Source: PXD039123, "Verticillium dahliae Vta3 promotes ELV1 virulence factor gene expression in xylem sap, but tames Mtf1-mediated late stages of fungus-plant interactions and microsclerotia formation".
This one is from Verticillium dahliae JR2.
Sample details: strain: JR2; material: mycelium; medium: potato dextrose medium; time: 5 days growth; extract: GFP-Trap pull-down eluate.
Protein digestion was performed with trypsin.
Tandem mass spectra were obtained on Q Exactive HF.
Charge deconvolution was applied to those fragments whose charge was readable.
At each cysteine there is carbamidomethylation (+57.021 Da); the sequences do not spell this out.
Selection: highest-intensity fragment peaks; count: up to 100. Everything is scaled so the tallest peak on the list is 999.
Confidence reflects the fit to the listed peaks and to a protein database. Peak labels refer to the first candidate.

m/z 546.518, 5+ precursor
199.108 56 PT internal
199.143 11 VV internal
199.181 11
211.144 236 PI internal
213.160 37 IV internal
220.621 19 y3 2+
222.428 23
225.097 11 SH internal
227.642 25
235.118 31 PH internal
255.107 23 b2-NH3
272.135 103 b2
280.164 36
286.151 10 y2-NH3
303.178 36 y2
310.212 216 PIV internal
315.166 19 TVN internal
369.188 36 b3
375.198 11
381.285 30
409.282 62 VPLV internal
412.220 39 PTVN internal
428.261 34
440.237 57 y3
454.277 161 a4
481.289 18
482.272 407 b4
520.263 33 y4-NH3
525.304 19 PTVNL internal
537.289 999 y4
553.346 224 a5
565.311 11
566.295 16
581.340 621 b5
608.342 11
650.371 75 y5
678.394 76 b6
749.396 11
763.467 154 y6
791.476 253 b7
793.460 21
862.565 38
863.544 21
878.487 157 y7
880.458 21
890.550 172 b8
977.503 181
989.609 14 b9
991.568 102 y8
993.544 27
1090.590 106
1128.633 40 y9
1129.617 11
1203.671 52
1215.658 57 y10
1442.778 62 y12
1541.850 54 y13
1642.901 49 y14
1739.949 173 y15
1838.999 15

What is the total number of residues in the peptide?
The peptide has 24 residues.

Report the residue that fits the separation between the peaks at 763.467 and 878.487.
They sit 115.020 apart, and that matches aspartate (D) (residue mass 115.027).

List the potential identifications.
RDPIVPLVVPTVNLSHLDLIPHQR
Confidence: 99%

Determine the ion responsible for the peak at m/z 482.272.
Assignment for m/z 482.272: b4, i.e. the first 4 residues (RDPI), charge 1+.

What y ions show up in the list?
y2, y3, y4, y5, y6, y7, y8, y9, y10, y12, y13, y14 and y15.